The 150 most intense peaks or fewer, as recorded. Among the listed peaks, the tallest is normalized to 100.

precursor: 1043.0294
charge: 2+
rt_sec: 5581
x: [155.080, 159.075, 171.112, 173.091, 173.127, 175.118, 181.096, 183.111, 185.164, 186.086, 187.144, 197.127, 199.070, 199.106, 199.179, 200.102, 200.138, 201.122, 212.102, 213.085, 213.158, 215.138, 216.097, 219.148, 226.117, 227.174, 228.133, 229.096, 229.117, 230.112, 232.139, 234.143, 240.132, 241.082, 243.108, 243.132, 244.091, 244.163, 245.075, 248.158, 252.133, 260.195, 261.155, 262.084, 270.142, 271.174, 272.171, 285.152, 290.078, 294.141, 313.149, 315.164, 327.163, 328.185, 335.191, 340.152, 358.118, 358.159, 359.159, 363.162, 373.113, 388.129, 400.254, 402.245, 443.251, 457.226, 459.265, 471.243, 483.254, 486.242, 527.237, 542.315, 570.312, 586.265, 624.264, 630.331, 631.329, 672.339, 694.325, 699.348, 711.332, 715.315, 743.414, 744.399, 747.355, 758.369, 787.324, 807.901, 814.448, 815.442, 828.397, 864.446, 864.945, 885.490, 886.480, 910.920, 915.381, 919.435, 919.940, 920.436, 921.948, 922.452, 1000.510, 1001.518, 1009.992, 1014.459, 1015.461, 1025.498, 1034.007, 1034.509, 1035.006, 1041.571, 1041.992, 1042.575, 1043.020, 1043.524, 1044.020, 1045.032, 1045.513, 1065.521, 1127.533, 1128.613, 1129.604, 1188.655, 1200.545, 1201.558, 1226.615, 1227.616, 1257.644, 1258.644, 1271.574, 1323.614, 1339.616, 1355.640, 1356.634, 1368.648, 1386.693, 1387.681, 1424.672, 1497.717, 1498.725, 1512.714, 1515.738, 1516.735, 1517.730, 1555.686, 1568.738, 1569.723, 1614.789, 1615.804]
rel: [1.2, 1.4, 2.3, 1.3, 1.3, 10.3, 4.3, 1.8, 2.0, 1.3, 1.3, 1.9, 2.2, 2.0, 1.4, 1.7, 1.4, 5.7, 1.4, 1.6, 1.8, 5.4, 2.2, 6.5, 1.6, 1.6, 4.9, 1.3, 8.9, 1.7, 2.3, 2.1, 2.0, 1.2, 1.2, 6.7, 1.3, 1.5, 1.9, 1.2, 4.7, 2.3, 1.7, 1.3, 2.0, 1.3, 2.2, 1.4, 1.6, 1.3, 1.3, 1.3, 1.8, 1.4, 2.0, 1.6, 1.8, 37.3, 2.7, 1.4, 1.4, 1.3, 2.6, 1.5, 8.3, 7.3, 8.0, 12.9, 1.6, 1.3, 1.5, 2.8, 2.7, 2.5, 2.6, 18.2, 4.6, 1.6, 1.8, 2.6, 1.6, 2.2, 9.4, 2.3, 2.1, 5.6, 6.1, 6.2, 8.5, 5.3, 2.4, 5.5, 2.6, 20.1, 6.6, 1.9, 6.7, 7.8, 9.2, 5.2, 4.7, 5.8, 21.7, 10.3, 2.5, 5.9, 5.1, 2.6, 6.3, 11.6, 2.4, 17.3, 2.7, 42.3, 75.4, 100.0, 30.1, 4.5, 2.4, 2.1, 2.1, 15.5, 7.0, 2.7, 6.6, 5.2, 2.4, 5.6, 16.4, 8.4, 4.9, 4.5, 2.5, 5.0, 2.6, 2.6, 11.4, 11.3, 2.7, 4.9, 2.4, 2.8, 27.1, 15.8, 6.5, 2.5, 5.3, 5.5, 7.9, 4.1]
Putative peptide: LEDLVEQ[Deamidated]EKDAALGNGGLGR
Confidence in the match: confident, 99%
Mass error: +2.7 ppm
Intensity explained: 67%
Stretches of unproven order: L1-E2, G17-L18
Marked peaks: 1043.524: precursor++ 13C, 1043.020: precursor++, 358.159: b(3), 1044.020: precursor++ 13C2, 1515.738: y(15), 1000.510: y(11), 885.490: y(10), 630.331: y(7), 1257.644: y(13), 1516.735: y(15) 13C, 1128.613: y(12), 471.243: b(4), 1034.509: precursor-NH3++, 1386.693: y(14), 1001.518: y(11) 13C, 175.118: y(1), 743.414: y(8), 229.117: internal-DL, 814.448: y(9), 1258.644: y(13) 13C, 443.251: y(10)++, 459.265: y(5), 1614.789: y(16), 457.226: internal-EDLV, 243.132: b(2), 1200.545: b(10), 1517.730: y(15) 13C2, 1034.007: precursor-H2O++, 807.901: y(16)++, 922.452: y(18)++ 13C, 201.122: internal-DL-CO, 758.369: y(15)++, 864.446: y(17)++, 215.138: a(2), 1201.558: b(10) 13C, 1497.717: y(15)-H2O, 1271.574: b(11), 228.133: internal-GGL, 921.948: y(18)++, 631.329: y(7) 13C, 1615.804: y(16) 13C, 1512.714: b(14), 542.315: a(5), 359.159: b(3) 13C, 570.312: b(5), 864.945: y(17)++ 13C, 699.348: b(6), 1498.725: y(15)-H2O 13C, 828.397: b(7), 1035.006: precursor-NH3++ 13C, 171.112: internal-LG, 232.139: y(2), 185.164: internal-LV-CO, 245.075: internal-ED, 213.158: internal-LV, 340.152: b(3)-H2O, 402.245: y(4), 285.152: internal-LGN, 328.185: internal-DLV, 315.164: internal-KDA

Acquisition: The protease here was trypsin. Instrument = Q Exactive.